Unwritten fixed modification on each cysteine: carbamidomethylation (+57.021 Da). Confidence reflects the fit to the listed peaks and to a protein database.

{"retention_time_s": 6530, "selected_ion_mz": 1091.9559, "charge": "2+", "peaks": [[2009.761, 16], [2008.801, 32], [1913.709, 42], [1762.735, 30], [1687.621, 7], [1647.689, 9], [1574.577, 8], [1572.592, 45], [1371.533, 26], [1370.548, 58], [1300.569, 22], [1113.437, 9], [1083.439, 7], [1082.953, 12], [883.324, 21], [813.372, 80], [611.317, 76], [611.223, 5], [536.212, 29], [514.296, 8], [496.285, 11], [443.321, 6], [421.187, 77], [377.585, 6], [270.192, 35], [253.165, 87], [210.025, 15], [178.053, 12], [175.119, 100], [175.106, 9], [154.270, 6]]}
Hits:
* IRPEDSDAWTESMEDMDR: 99%
PTMs: none; Chemical formula: C88H135N25O36S2; Calculated monoisotopic mass: 2181.8943 Da; Precursor error: +1.4 ppm; Share of listed intensity explained: 87%; From protein: Uncharacterized protein (LtaPh_3535400, A0A640KU25); Location: 243-260; Protein's organism: Leishmania tarentolae; Residues whose order the peaks leave open: I1-R2, P3-E4, S6-D7, A8-W9, T10-E11, S12-E14, M16-D17
Ion assignments: 175.12 -> y1 | 253.17 -> b2-17 | 270.19 -> b2 | 421.19 -> y3 | 496.29 -> b4 | 536.21 -> y4 | 611.32 -> b5 | 813.37 -> b7 | 883.32 -> y7 | 1082.95 -> precursor-18^2+ | 1083.44 -> precursor-17^2+ | 1113.44 -> y9 | 1300.57 -> b11 | 1370.55 -> y11 | 1572.59 -> y13 | 1647.69 -> b14 | 1687.62 -> y14 | 1762.74 -> b15 | 1913.71 -> y16 | 2008.80 -> b17

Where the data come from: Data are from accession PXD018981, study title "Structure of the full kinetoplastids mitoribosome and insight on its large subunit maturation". Species in the dataset: Leishmania tarentolae and Trypanosoma cruzi cruzi. The peptides come from proteins digested with trypsin. Fragment spectra were generated by HCD and measured on Q Exactive.